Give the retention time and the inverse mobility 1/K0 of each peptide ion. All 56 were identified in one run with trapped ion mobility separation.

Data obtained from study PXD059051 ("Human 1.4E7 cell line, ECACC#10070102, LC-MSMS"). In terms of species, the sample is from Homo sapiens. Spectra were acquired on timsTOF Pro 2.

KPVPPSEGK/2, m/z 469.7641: 4.6 min, 1/K0 0.755
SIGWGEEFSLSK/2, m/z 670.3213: 32.7 min, 1/K0 0.946
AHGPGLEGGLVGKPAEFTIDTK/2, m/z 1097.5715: 25.8 min, 1/K0 1.238
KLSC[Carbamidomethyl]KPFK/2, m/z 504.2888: 6.0 min, 1/K0 0.842
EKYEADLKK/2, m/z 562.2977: 6.1 min, 1/K0 0.863
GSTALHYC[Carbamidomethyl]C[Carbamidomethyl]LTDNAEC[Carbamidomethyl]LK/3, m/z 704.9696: 21.5 min, 1/K0 0.937
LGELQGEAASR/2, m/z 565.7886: 11.2 min, 1/K0 0.877
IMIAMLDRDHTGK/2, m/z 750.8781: 20.7 min, 1/K0 1.047
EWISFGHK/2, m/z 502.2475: 21.8 min, 1/K0 0.819
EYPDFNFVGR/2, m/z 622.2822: 31.5 min, 1/K0 0.894
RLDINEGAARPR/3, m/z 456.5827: 9.3 min, 1/K0 0.821
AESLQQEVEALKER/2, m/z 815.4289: 26.5 min, 1/K0 1.093
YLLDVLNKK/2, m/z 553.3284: 27.0 min, 1/K0 0.904
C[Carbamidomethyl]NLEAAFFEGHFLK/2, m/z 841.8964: 36.1 min, 1/K0 1.155
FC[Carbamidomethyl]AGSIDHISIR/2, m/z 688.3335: 23.4 min, 1/K0 0.982
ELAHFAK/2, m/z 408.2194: 8.8 min, 1/K0 0.758
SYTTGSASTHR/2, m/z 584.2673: 4.9 min, 1/K0 0.887
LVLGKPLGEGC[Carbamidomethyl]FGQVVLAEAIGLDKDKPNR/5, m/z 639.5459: 38.0 min, 1/K0 0.916
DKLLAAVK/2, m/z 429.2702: 13.0 min, 1/K0 0.765
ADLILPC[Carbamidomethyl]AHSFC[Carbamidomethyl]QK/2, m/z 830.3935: 25.8 min, 1/K0 1.089
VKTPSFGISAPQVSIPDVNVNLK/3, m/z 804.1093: 35.4 min, 1/K0 0.959
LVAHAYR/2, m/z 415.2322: 6.2 min, 1/K0 0.794
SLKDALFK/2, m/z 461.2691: 19.9 min, 1/K0 0.794
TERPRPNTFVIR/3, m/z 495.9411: 12.8 min, 1/K0 0.771
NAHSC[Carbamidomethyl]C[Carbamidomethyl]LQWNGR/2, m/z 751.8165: 12.4 min, 1/K0 0.988
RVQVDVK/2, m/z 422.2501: 6.4 min, 1/K0 0.775
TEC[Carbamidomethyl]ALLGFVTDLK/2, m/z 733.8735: 40.7 min, 1/K0 1.025
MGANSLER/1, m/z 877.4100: 8.9 min, 1/K0 1.236
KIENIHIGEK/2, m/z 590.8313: 9.5 min, 1/K0 0.899
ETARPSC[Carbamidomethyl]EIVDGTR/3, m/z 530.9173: 10.7 min, 1/K0 0.806
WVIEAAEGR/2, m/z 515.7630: 22.2 min, 1/K0 0.805
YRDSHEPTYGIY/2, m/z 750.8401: 17.1 min, 1/K0 0.991
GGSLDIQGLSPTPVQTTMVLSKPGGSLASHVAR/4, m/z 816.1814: 32.6 min, 1/K0 1.050
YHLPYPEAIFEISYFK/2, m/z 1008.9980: 41.3 min, 1/K0 1.220
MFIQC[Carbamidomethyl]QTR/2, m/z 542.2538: 14.7 min, 1/K0 0.850
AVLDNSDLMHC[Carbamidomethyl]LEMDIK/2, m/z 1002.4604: 37.4 min, 1/K0 1.237
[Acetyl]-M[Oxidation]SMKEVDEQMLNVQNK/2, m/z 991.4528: 12.4 min, 1/K0 1.147
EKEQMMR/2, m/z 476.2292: 5.0 min, 1/K0 0.783
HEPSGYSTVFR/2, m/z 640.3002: 14.8 min, 1/K0 0.924
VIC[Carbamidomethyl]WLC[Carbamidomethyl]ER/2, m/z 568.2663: 28.3 min, 1/K0 0.870
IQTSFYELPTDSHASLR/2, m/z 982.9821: 27.5 min, 1/K0 1.155
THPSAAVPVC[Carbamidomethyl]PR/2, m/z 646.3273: 10.2 min, 1/K0 0.931
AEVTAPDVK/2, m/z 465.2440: 10.6 min, 1/K0 0.778
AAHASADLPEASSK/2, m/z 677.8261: 7.7 min, 1/K0 0.958
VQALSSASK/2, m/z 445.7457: 6.6 min, 1/K0 0.771
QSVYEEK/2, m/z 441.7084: 6.4 min, 1/K0 0.781
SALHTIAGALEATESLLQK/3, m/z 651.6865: 41.3 min, 1/K0 0.833
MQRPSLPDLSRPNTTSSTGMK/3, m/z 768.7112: 19.7 min, 1/K0 0.914
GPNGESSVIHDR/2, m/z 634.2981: 7.3 min, 1/K0 0.928
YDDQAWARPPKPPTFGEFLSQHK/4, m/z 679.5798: 31.2 min, 1/K0 0.918
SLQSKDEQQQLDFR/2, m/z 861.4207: 15.1 min, 1/K0 1.105
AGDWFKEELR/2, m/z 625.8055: 24.5 min, 1/K0 0.952
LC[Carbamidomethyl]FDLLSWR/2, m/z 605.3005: 41.3 min, 1/K0 0.921
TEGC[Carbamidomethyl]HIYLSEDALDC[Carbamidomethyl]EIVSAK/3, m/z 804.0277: 30.7 min, 1/K0 1.011
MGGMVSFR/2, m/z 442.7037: 20.2 min, 1/K0 0.757
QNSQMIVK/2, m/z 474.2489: 9.0 min, 1/K0 0.816